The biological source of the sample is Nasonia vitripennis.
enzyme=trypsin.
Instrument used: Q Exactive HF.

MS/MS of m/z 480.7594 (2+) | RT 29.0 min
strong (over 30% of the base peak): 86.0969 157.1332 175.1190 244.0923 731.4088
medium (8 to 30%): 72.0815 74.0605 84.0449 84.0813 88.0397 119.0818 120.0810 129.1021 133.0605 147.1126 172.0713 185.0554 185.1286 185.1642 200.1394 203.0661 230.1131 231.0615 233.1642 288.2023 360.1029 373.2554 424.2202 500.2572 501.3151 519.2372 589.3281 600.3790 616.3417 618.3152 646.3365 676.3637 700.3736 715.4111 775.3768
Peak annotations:
175.1190	y1+
288.2023	y2+
589.3281	y5+
676.3637	y6+
172.0713	b2+
74.0605	T immonium
84.0449	E-H2O immonium
86.0969	L/I immonium
Candidate sequences:
1) GNISTAELR (0.80)
Precursor neutral mass: 959.504 Da
Likely interfering peptide: DDEVQVVR (2+, m/z 480.24): b2+ 231.0615, b3+ 360.1029, y3+ 373.2554, y4+ 501.3151, y5+ 600.3790